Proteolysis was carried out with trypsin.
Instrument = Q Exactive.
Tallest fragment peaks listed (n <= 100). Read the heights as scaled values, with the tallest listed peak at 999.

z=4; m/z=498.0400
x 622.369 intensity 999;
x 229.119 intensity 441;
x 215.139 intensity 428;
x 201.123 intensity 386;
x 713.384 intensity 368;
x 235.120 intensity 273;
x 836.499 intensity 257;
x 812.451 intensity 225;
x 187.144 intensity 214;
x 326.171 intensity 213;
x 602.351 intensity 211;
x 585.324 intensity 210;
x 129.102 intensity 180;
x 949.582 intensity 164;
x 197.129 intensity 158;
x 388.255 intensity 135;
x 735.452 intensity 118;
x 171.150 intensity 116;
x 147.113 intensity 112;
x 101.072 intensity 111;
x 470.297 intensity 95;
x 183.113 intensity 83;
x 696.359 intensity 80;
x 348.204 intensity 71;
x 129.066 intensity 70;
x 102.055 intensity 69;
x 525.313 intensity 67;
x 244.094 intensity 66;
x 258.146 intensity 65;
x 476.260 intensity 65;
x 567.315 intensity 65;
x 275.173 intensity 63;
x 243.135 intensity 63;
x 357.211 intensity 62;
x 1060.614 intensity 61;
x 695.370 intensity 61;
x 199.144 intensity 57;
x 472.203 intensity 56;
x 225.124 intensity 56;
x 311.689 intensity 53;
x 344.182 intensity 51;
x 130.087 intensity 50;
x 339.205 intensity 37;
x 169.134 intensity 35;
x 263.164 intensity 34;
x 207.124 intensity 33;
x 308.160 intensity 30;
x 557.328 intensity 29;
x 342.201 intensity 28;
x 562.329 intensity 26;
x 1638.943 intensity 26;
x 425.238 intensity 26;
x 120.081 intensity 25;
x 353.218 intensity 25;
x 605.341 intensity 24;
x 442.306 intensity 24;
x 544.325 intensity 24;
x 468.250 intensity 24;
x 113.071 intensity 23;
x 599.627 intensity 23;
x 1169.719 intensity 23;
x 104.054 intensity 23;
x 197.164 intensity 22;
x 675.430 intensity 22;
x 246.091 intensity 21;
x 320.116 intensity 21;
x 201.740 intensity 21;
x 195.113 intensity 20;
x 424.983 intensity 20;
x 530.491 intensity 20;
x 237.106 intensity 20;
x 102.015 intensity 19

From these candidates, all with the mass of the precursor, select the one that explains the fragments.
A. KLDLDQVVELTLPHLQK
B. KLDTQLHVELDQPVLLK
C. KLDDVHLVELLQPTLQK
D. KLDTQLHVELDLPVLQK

Answer: A

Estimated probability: 0.99
Annotation: 622.369 (y5+); 229.119 (int(LD)); 215.139 (int(LT)); 201.123 (int(LD-CO)); 713.384 (b6+); 235.120 (int(PH)); 836.499 (y7+); 812.451 (b7+); 187.144 (int(LT-CO)); 326.171 (int(ELT-H2O)); 585.324 (b5+); 129.102 (y1-H2O+); 949.582 (y8+); 197.129 (int(LT-H2O)); 388.255 (y3+); 735.452 (y6+); 171.150 (int(VV-CO)); 147.113 (y1+); 101.072 (immonium Q); 470.297 (b4+); 696.359 (b6-NH3+); 348.204 (int(LPH)); 102.055 (immonium E); 525.313 (y4+); 244.094 (int(DQ)); 258.146 (y2-NH3+); 476.260 (int(PHLQ)); 567.315 (b5-H2O+); 275.173 (y2+); 243.135 (int(EL)); 357.211 (b3+); 1060.614 (y9-H2O+); 695.370 (b6-H2O+); 199.144 (int(VV)); 472.203 (int(DLDQ)); 225.124 (int(EL-H2O)); 311.689 (y5++); 344.182 (int(ELT)); 130.087 (y1-NH3+); 339.205 (b3-H2O+); 263.164 (y4++); 207.124 (int(PH-CO)); 557.328 (a5+); 342.201 (int(LDL)); 605.341 (y5-NH3+); 442.306 (a4+)